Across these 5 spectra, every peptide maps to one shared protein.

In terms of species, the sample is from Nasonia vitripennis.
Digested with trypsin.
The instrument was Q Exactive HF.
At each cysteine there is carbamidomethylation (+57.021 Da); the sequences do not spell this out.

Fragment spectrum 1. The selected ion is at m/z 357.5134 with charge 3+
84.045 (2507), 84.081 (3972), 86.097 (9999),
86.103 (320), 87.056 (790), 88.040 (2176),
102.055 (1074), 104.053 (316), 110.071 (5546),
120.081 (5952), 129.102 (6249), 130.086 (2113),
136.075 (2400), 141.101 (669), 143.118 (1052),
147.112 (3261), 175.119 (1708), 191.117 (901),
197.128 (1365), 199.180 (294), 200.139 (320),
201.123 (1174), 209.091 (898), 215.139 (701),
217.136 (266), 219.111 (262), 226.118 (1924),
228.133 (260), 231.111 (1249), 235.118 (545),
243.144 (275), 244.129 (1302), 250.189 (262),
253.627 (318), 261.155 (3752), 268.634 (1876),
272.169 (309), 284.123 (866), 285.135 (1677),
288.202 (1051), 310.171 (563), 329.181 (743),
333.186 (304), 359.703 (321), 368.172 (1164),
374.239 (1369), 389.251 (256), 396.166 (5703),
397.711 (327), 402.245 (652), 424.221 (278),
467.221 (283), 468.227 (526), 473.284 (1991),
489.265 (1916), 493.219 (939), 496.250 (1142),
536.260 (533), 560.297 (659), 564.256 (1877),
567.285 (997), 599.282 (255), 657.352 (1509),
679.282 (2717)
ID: EFHPADINK (confident)
Marked peaks: 86.10 = imm. L/I, 129.10 = y1-18, 120.08 = imm. F, 396.17 = b3-18, 110.07 = imm. H, 84.08 = imm. K-17, 261.16 = y2, 147.11 = y1, 679.28 = b6-18, 84.05 = imm. E-18, 88.04 = imm. D, 130.09 = y1-17, 489.27 = y4, 564.26 = b5-18, 285.14 = int FH, 657.35 = y6, 374.24 = y3, 244.13 = y2-17, 102.06 = a1, 493.22 = b4-18, 284.12 = int PAD, 87.06 = imm. N, 329.18 = y6^2+, 560.30 = y5, 235.12 = int HP, 397.71 = y7^2+, 200.14 = int IN-28, 243.14 = y2-18, 228.13 = int IN

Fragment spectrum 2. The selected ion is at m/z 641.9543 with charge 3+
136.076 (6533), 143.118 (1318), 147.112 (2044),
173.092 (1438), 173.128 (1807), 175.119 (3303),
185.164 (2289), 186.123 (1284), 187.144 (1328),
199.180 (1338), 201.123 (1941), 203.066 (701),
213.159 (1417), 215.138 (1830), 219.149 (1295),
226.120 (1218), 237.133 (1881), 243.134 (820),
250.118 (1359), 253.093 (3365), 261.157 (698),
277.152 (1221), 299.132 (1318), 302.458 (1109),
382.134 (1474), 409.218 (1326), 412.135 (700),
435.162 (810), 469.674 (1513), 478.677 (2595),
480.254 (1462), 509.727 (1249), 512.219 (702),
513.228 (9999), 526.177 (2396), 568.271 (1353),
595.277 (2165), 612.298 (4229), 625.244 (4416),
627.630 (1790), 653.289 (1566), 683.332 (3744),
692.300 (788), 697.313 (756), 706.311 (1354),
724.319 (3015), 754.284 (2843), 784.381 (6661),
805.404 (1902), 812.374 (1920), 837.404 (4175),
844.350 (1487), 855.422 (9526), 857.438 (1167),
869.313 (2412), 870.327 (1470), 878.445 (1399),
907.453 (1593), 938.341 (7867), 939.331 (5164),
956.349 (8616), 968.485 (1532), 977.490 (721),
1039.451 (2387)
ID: NCHNVEDSIATAVHDEI (confident)
Marked peaks: 513.23 = y4, 855.42 = y8, 956.35 = b8, 938.34 = b8-18, 784.38 = y7, 939.33 = b8-17, 625.24 = b5, 612.30 = y5, 837.40 = y8-18, 683.33 = y6, 253.09 = int HD, 754.28 = b6, 478.68 = b8^2+, 869.31 = b7, 526.18 = b4, 201.12 = int SI, 237.13 = int VH, 173.13 = int SI-28, 968.49 = y9, 469.67 = b8-18^2+, 382.13 = int HDE, 173.09 = int AT, 706.31 = b13^2+, 409.22 = int TAVH, 243.13 = y2-18, 435.16 = b7^2+, 697.31 = b13-18^2+, 203.07 = int DS, 412.14 = b3

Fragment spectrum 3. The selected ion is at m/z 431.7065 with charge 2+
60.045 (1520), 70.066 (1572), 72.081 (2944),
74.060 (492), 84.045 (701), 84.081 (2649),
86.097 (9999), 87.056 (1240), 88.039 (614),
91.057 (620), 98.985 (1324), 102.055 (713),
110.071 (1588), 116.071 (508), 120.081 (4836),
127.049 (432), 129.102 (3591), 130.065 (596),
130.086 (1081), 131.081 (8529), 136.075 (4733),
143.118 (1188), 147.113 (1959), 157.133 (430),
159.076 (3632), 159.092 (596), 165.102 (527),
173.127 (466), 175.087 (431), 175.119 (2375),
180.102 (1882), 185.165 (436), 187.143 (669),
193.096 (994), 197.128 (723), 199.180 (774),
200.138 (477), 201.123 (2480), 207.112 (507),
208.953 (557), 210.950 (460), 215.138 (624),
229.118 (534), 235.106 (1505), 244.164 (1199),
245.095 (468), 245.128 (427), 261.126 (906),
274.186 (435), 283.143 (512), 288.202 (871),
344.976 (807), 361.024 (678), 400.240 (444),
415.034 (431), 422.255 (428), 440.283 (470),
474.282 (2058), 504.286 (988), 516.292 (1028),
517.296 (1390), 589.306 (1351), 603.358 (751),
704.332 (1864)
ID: SADDWLR (confident)
Marked peaks: 86.10 = imm. L/I, 131.08 = a2, 159.08 = b2, 175.12 = y1, 474.28 = y3, 704.33 = y5, 60.05 = a1, 589.31 = y4, 288.20 = y2, 88.04 = imm. D, 159.09 = imm. W

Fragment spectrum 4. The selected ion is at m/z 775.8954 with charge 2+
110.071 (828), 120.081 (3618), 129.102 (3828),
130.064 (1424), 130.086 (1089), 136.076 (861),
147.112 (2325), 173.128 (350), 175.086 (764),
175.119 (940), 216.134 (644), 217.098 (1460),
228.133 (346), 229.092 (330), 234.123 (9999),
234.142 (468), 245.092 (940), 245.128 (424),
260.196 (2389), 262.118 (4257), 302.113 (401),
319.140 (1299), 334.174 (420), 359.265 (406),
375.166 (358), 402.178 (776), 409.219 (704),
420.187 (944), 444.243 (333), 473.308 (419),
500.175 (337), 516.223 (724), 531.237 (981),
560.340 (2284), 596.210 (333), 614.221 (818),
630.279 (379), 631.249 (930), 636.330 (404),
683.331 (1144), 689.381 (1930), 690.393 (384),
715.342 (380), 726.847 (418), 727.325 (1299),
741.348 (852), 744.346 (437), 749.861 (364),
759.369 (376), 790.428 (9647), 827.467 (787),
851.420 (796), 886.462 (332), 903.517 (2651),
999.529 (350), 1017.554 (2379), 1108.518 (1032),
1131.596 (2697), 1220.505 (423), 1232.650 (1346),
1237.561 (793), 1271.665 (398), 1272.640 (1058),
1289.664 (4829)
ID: NFGTNNITESNVIK (confident)
Marked peaks: 234.12 = a2, 790.43 = y7, 1289.66 = y12, 262.12 = b2, 129.10 = y1-18, 120.08 = imm. F, 1131.60 = y10, 903.52 = y8, 260.20 = y2, 1017.55 = y9, 147.11 = y1, 560.34 = y5, 689.38 = y6, 1232.65 = y11, 319.14 = b3, 130.09 = y1-17, 1272.64 = y12-17, 420.19 = b4, 245.09 = b2-17, 631.25 = b6-17, 402.18 = b4-18, 516.22 = b5-18, 473.31 = y4, 359.27 = y3, 636.33 = y12-18^2+, 302.11 = b3-17, 1271.67 = y12-18, 228.13 = int NI, 229.09 = int NN

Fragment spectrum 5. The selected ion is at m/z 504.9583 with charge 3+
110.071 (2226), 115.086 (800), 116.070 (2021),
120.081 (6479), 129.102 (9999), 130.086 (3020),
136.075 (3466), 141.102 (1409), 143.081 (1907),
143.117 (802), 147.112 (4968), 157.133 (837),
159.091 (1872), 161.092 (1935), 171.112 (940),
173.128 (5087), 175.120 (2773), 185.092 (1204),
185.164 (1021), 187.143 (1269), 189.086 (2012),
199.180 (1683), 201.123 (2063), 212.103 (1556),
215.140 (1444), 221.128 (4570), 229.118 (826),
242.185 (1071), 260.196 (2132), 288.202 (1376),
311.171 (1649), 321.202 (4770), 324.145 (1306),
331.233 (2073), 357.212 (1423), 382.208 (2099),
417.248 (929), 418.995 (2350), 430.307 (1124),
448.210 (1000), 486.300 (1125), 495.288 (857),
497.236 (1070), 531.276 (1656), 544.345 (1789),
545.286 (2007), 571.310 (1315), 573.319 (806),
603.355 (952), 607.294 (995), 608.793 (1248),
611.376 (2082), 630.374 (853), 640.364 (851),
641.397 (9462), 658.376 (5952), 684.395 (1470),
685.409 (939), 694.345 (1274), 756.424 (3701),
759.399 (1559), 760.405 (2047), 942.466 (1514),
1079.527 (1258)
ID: STLKDLVDPNVALK (confident)
Marked peaks: 129.10 = y1-18, 641.40 = y6, 658.38 = b6, 147.11 = y1, 321.20 = y6^2+, 756.42 = y7, 130.09 = y1-17, 260.20 = y2, 382.21 = int PNVA, 331.23 = y3, 189.09 = b2, 161.09 = a2, 544.35 = y5, 311.17 = int PNV, 357.21 = int LKD, 242.19 = y2-18, 495.29 = int PNVAL, 640.36 = b6-18

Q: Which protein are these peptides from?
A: Motile sperm domain-containing protein 2 (A0A7M6UF45).

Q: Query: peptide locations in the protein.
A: EFHPADINK (30-38), SADDWLR (41-47), NFGTNNITESNVIK (73-86), STLKDLVDPNVALK (215-228), NCHNVEDSIATAVHDEI (484-500).

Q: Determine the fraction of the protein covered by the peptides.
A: Of 500 residues, they cover 61 (12%).